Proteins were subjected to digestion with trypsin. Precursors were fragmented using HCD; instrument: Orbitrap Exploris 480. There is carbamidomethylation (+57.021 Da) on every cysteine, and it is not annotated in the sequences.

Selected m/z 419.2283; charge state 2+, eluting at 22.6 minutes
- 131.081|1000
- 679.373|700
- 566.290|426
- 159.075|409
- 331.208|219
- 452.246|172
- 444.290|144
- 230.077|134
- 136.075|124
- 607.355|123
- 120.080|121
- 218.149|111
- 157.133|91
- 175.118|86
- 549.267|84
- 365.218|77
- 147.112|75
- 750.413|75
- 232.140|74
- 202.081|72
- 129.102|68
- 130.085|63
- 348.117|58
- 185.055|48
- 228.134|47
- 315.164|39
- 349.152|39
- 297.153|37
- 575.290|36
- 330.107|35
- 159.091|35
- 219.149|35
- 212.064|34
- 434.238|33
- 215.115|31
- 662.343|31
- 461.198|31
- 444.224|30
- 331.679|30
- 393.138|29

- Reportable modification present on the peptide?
  No modifications to list.

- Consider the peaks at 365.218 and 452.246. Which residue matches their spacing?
  Gap 87.028: serine (S), residue mass 87.032.

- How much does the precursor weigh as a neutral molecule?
  836.442 Da, calculated as (m/z − 1.00728) × 2.

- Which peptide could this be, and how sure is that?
  SALNSFAK
Estimated probability: 99%
Lower-ranked matches: none in contention

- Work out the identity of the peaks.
  147.11 [y1], 218.15 [y2], 365.22 [y3], 452.25 [y4], 566.29 [y5], 679.37 [y6], 750.41 [y7], 159.08 [b2], 129.10 [y1-H2O], 130.09 [y1-NH3], 434.24 [y4-H2O], 549.27 [y5-NH3], 662.34 [y6-NH3], 331.68 [y6-NH3 2+], 131.08 [a2], 202.08 [internal NS], 228.13 [internal LN], 297.15 [internal LNS-H2O], 315.16 [internal LNS], 120.08 [imm F]

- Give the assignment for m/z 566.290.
  m/z 566.290 is y5: the last 5 residues (NSFAK), charge 1+.

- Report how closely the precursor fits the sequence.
  The m/z should be 419.2269 in theory, so the error is +3.4 ppm.

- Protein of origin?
  DeHydrogenases, Short chain (CELE_F20G2.2, Q93545), residues 176 to 183.